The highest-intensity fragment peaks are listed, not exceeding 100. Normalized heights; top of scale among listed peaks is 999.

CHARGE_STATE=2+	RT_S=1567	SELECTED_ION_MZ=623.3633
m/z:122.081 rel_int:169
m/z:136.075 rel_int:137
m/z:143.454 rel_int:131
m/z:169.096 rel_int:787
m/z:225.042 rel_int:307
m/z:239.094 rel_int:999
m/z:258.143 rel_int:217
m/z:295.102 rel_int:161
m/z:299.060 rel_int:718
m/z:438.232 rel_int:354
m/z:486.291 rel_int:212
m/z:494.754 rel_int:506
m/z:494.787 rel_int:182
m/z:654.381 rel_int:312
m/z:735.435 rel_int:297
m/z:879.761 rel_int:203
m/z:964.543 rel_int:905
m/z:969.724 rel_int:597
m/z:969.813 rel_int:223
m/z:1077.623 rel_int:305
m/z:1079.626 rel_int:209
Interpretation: PALTQALIYQK (prob. 90%)
Molecular formula: C58H96N14O16
Mass error: -0.7 ppm
Bond coverage: 4 of 10
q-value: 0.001
Protein match: Leucine rich repeat protein (SS50377_15586, V6LJ32)
Peak identities:
136.075	Y immonium
169.096	b2
258.143	y2-NH3
438.232	y3
735.435	y6
964.543	y8
1077.623	y9

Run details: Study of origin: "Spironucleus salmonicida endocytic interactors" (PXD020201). Source organism: Spironucleus salmonicida. Recorded for this sample: extract: native anti-HA co-immunoprecipitation eluate. The sample was digested using trypsin. Measured on Orbitrap Fusion Lumos.